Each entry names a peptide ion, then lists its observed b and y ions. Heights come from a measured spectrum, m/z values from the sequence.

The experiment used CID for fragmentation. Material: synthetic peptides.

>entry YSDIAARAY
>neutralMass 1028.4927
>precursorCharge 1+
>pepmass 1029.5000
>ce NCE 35
m/z	intensity	label
366.1296	2	b3
409.2194	2	y3
479.2137	1	b4
480.2565	2	y4
550.2507	2	b5
551.2936	4	y5
621.2878	2	b6
664.3777	100	y6
777.3890	26	b7
779.4046	7	y7
848.4261	15	b8
866.4366	20	y8

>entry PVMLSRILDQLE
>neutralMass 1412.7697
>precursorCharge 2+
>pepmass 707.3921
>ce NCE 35
m/z	intensity	label
197.1284	1	b2
261.1445	15	y2
328.1689	5	b3
389.2031	6	y3
399.2387	1	b7++
441.2530	4	b4
455.7808	2	b8++
487.2693	5	y8++
504.2300	29	y4
513.2943	6	b9++
528.2850	4	b5
543.8113	3	y9++
577.3235	100	b10++
609.3315	2	y10++
617.3141	11	y5
633.8655	66	b11++
658.8658	2	y11++
684.3862	20	b6
730.3981	4	y6
797.4702	20	b7
886.4993	6	y7
910.5543	100	b8
973.5313	18	y8
1025.5812	28	b9
1086.6154	10	y9
1153.6398	37	b10
1217.6559	17	y10
1266.7239	4	b11
1316.7242	1	y11

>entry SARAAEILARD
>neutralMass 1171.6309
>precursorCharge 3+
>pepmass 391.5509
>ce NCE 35
m/z	intensity	label
134.0448	2	y1
158.0924	1	b3++
159.0764	1	b2
181.0951	1	y3++
193.6110	1	b4++
229.1295	2	b5++
237.6372	39	y4++
290.1459	7	y2
293.6508	10	b6++
294.1792	36	y5++
315.1775	2	b3
350.1928	54	b7++
358.7005	1	y6++
361.1830	100	y3
386.2146	1	b4
394.2191	1	y7++
406.7349	89	b8++
442.2534	5	b9++
457.2518	4	b5
474.2671	82	y4
507.7882	3	y9++
520.3040	9	b10++
543.3067	1	y10++
586.2944	39	b6
587.3511	23	y5
699.3784	36	b7
716.3937	1	y6
787.4308	1	y7
812.4625	1	b8

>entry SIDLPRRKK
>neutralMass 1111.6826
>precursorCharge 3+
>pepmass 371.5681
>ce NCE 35
m/z	intensity	label
138.1075	1	y2++
147.1128	1	y1
201.1234	18	b2
216.1581	1	y3++
275.2078	1	y2
294.2086	1	y4++
316.1503	3	b3
341.6978	1	b6++
342.7350	4	y5++
399.2770	24	y6++
419.7483	1	b7++
429.2344	1	b4
431.3089	1	y3
456.7905	100	y7++
483.7958	5	b8++
513.3326	6	y8++
526.2871	1	b5
587.4100	1	y4
682.3882	1	b6
684.4628	1	y5
797.5468	1	y6
838.4894	1	b7

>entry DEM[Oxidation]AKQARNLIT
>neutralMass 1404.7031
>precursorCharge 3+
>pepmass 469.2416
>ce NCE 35
m/z	intensity	label
233.1496	1	y2
245.0768	1	b2
296.1258	1	b5++
344.2110	1	y6++
346.2336	1	y3
360.1551	1	b6++
392.1122	6	b3
395.6736	1	b7++
408.2403	1	y7++
460.2766	12	y4
463.1493	1	b4
472.2878	1	y8++
473.7242	1	b8++
507.8064	1	y9++
530.7457	1	b9++
581.3240	2	y10++
587.2877	26	b10++
591.2443	1	b5
616.3777	1	y5
643.8297	100	b11++
687.4148	1	y6
719.3029	1	b6
790.3400	1	b7
815.4734	1	y7
943.5684	1	y8
946.4411	1	b8
1060.4840	1	b9

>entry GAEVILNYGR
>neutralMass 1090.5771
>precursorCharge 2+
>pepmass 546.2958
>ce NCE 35
m/z	intensity	label
175.1190	2	y1
232.1404	12	y2
258.1085	11	b3
357.1768	34	b4
368.2110	1	y6++
395.2037	27	y3
417.7452	1	y7++
470.2609	59	b5
482.2665	13	y8++
509.2467	75	y4
517.7851	1	y9++
583.3450	50	b6
622.3307	100	y5
697.3879	11	b7
735.4148	69	y6
834.4832	18	y7
860.4512	8	b8
917.4727	5	b9
963.5258	1	y8

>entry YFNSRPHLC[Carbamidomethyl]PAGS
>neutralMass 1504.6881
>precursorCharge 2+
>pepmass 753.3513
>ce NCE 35
m/z	intensity	label
234.1084	1	y3
311.1390	2	b2
331.1612	47	y4
383.1876	1	b6++
419.6974	1	y8++
425.1819	1	b3
451.7170	1	b7++
491.1919	44	y5
497.7480	1	y9++
508.2591	5	b8++
512.2140	1	b4
541.2640	1	y10++
588.2744	49	b9++
598.2855	17	y11++
604.2759	6	y6
636.8008	9	b10++
668.3151	59	b5
672.3193	100	b11++
700.8300	72	b12++
741.3348	3	y7
765.3679	2	b6
838.3876	50	y8
902.4268	33	b7
994.4887	5	y9
1015.5108	92	b8
1081.5208	8	y10
1175.5415	93	b9
1195.5637	11	y11
1342.6321	1	y12

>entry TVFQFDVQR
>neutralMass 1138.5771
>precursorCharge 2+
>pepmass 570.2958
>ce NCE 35
m/z	intensity	label
175.1190	2	y1
201.1234	10	b2
259.1401	1	y4++
303.1775	7	y2
332.6743	1	y5++
348.1918	5	b3
396.7036	1	y6++
402.2459	5	y3
470.2378	100	y7++
476.2504	5	b4
517.2729	13	y4
519.7720	1	y8++
623.3188	5	b5
664.3413	34	y5
738.3457	3	b6
792.3999	17	y6
837.4141	3	b7
939.4683	56	y7
965.4727	3	b8
1038.5367	1	y8

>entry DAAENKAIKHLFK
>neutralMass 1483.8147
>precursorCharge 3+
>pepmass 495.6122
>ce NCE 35
m/z	intensity	label
147.1128	1	y1
147.5943	1	y2++
187.0713	8	b2
258.1085	2	b3
272.6657	4	y4++
294.1812	2	y2
315.1481	1	b6++
336.7132	1	y5++
350.6667	1	b7++
387.1510	1	b4
393.2552	1	y6++
407.2087	2	b8++
407.2653	2	y3
428.7738	2	y7++
471.2562	1	b9++
492.8213	1	y8++
501.1940	1	b5
539.7856	1	b10++
544.3242	6	y4
549.8428	10	y9++
596.3276	6	b11++
614.3641	11	y10++
629.2889	4	b6
649.8826	100	y11++
669.8619	37	b12++
672.4191	3	y5
685.4012	3	y12++
700.3260	3	b7
785.5032	1	y6
813.4101	4	b8
856.5403	1	y7
941.5051	1	b9
984.6353	1	y8
1098.6782	1	y9